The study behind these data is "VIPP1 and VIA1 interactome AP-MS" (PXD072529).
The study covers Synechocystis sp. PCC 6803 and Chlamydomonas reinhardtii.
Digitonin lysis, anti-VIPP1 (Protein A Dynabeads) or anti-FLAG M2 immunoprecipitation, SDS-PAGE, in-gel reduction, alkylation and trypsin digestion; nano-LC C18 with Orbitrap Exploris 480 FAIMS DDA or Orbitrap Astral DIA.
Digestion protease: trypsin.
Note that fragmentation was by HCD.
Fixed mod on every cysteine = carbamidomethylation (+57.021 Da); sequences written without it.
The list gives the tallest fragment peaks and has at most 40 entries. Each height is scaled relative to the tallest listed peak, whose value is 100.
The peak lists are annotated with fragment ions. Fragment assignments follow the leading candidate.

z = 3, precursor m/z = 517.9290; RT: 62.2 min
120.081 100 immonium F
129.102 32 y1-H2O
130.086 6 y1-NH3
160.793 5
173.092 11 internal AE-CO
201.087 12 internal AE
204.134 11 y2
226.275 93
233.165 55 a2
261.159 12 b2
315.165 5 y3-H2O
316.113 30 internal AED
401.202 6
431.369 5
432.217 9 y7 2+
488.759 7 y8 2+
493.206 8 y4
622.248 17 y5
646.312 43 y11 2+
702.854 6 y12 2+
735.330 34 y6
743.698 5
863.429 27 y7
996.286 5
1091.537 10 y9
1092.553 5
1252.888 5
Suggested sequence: FIAEDIKIECEGK
Confidence: 99%
Lower-ranked matches: none
Modified residues: only the fixed ones
Molecular formula: C68H110N16O23S
Precursor error: +0.1 ppm
Order not shown by the fragments: A3-E4, C10-E11, G12-K13